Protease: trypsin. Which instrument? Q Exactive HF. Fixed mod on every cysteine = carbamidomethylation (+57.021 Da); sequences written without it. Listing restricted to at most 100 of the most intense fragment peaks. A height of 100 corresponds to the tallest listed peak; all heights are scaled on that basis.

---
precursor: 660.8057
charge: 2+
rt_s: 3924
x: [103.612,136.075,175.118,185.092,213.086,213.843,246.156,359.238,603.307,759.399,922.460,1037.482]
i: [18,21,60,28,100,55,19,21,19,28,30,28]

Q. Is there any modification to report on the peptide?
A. No, none to report.

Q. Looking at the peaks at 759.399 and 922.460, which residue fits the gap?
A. The peaks are 163.061 apart, matching tyrosine (Y) with residue mass 163.063.

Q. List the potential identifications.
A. {"ADPDYGVEDLAR": "99%"}

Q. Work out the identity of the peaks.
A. 136.075 -> Y immonium | 175.118 -> y1 | 185.092 -> int DP-CO | 213.086 -> int DP | 246.156 -> y2 | 359.238 -> y3 | 603.307 -> y5 | 759.399 -> y7 | 922.460 -> y8 | 1037.482 -> y9

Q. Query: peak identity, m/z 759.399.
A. m/z 759.399: y7, the last 7 residues (GVEDLAR), charge 1+.